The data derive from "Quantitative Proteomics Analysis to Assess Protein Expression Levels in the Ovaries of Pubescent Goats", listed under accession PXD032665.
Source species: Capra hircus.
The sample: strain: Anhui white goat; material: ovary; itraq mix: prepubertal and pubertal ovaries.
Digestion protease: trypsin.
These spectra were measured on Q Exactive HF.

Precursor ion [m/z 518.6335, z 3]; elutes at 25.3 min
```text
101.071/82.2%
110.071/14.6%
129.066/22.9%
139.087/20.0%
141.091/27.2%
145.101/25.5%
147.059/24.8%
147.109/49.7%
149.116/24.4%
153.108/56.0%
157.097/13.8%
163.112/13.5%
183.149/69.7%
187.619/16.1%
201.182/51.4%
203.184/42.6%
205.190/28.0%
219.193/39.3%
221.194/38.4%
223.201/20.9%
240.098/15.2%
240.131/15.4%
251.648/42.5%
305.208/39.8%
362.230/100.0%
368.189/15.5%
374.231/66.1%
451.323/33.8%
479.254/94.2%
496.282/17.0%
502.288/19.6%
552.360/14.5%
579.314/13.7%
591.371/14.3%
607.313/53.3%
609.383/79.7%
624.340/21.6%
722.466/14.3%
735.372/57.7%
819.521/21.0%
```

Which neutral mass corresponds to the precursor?
With 1.00728 as the proton mass, (m/z − 1.00728) × 3 = 1552.879 Da.

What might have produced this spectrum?
(+304.21)-C(+71.04)QQPIGTK(+304.21) (high, 90%)

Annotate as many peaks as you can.
101.071 immonium Q
305.208 tag ion
479.254 b1
552.360 y2
579.314 a2
591.371 y3-H2O
607.313 b2
609.383 y3
722.466 y4
735.372 b3
819.521 y5

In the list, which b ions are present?
b1, b2 and b3.

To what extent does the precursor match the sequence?
Expected m/z 518.6358; deviation -4.5 ppm.